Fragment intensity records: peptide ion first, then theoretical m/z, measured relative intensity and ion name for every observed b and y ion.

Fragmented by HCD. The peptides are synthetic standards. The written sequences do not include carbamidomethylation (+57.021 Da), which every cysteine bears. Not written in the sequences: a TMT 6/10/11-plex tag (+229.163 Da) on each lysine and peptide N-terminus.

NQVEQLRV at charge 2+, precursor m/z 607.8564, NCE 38
118.086|4 = y1
258.169|4 = y4²⁺
274.187|14 = y2
344.213|46 = b1
387.271|9 = y3
472.272|80 = b2
515.330|48 = y4
549.317|52 = b7²⁺
571.340|83 = b3
644.373|24 = y5
700.383|100 = b4
743.441|21 = y6
828.441|78 = b5
871.500|18 = y7
941.525|23 = b6

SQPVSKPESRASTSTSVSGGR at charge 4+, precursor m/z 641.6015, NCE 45
175.119|44 = y1
232.140|7 = y2
289.162|12 = y3
317.202|51 = b1
376.194|35 = y4
445.261|100 = b2
475.262|19 = y5
518.972|5 = b10³⁺
542.314|7 = b3
543.340|46 = b6²⁺
562.294|33 = y6
583.300|3 = y12²⁺
626.816|48 = y13²⁺
634.355|5 = b14³⁺
641.382|25 = b4
656.387|17 = b8²⁺
663.342|25 = y7
668.037|5 = b15³⁺
697.048|11 = b16³⁺
699.903|8 = b9²⁺
707.048|17 = y19³⁺
728.414|16 = b5
739.863|23 = y15²⁺
750.374|34 = y8
797.096|9 = b20³⁺
851.422|16 = y9
918.492|3 = y16²⁺
938.454|25 = y10
962.008|8 = y17²⁺
1009.491|33 = y11
1011.542|7 = y18²⁺
1045.068|4 = b16²⁺
1060.069|15 = y19²⁺

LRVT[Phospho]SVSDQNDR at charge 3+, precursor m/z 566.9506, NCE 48
175.119|100 = y1
250.181|65 = b2²⁺
290.146|8 = y2
299.716|4 = b3²⁺
343.254|27 = b1
404.189|7 = y3
532.247|44 = y4
647.274|9 = y5
734.306|23 = y6
833.375|4 = y7
920.407|6 = y8

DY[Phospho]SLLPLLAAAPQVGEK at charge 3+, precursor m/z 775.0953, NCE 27
376.276|8 = y1
443.763|74 = y6²⁺
479.282|10 = y7²⁺
505.318|5 = y2
562.340|33 = y3
661.408|14 = y4
711.930|2 = y12²⁺
788.343|5 = b4
886.520|100 = y6
901.427|58 = b5
957.557|12 = y7
1028.594|7 = y8
1099.631|4 = y9
1111.564|8 = b7
1224.648|3 = b8
1295.685|2 = b9
1366.722|4 = b10
1437.759|11 = b11

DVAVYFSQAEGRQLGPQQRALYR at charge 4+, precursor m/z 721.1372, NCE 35
175.119|53 = y1
345.197|35 = b1
444.266|24 = b2
514.959|24 = y13³⁺
515.303|94 = b3
522.303|12 = y4
544.802|12 = y9²⁺
601.344|6 = y10²⁺
614.371|100 = b4
665.373|12 = y11²⁺
756.726|12 = y19³⁺
777.434|53 = b5
813.428|12 = y21³⁺
846.451|12 = y22³⁺
903.143|6 = b22³⁺
924.503|6 = b6

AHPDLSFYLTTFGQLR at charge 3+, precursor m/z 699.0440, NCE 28
175.119|5 = y1
288.203|4 = y2
301.207|1 = b1
325.677|39 = b4²⁺
361.203|2 = y6²⁺
382.219|37 = b5²⁺
411.727|5 = y7²⁺
425.735|65 = b6²⁺
438.266|26 = b2
468.269|1 = y8²⁺
473.283|30 = y4
499.269|66 = b7²⁺
549.801|1 = y9²⁺
580.801|100 = b8²⁺
620.352|35 = y5
623.335|6 = y10²⁺
637.343|33 = b9²⁺
650.346|6 = b4
687.866|11 = b10²⁺
721.399|46 = y6
723.393|1 = y12²⁺
738.390|2 = b11²⁺
763.430|6 = b5
822.447|76 = y7
829.433|3 = y14²⁺
850.462|7 = b6
935.531|35 = y8
997.530|9 = b7
1098.594|18 = y9
1160.594|5 = b8
1245.663|5 = y10
1273.678|2 = b9
1332.695|4 = y11

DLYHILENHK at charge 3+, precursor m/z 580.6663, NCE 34
257.171|12 = y2²⁺
314.192|12 = y3²⁺
345.197|9 = b1
376.276|42 = y1
378.714|5 = y4²⁺
379.705|100 = b4²⁺
435.256|21 = y5²⁺
436.247|37 = b5²⁺
458.281|9 = b2
491.798|11 = y6²⁺
492.789|12 = b6²⁺
513.335|26 = y2
557.311|15 = b7²⁺
560.327|4 = y7²⁺
614.332|9 = b8²⁺
621.345|60 = b3
627.378|23 = y3
682.862|4 = b9²⁺
698.401|2 = y9²⁺
756.420|30 = y4
758.403|42 = b4
869.504|26 = y5
871.488|11 = b5
982.588|5 = y6
984.572|5 = b6
1113.614|3 = b7